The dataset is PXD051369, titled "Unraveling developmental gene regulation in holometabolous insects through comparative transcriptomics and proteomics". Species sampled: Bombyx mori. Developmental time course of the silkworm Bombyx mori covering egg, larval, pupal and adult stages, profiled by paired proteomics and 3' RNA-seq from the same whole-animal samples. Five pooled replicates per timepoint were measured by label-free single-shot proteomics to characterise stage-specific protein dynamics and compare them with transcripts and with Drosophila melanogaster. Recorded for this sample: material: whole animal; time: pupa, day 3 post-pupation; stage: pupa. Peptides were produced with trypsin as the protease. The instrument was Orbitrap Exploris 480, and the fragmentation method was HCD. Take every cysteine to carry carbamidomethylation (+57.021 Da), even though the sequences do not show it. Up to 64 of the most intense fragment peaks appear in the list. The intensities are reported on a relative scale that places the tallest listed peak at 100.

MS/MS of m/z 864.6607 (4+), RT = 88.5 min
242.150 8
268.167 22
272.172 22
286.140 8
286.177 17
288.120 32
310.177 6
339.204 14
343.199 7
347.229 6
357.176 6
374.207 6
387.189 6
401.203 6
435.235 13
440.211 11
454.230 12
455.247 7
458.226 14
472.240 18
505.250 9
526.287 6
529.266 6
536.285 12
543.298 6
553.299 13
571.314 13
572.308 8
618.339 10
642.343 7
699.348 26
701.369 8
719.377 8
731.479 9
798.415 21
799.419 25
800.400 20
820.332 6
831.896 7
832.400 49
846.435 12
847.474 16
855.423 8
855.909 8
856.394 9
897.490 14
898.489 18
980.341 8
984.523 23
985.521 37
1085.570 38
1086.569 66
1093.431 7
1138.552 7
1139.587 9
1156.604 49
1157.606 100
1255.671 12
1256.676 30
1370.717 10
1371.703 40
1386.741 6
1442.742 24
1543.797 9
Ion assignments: 347.23 (y3) | 458.23 (b4) | 980.34 (b8) | 1093.43 (b9) | 440.21 (b4-H2O)
Likeliest peptide: KEAESCDCLQGFQLTHSLGGGTGSGM(+15.99)GTLLLSK [0.30]; alternatively KEAESCDCLQGFQLTHSLGGGTGSGM(+15.99)GTLLISK [0.30]; alternatively something else [0.40]
Mass alone cannot separate the I and L versions.
Likely also present: ALTADVATSVVYTYPR (2+, m/z 863.96): 272.17 (y2) | 286.18 (b3) | 435.24 (y3) | 472.24 (b5) | 536.29 (y4) | 571.31 (b6) | 642.34 (b7) | 699.35 (y5) | 798.42 (y6) | 897.49 (y7) | 984.52 (y8) | 1085.57 (y9) | 1156.60 (y10) | 1255.67 (y11)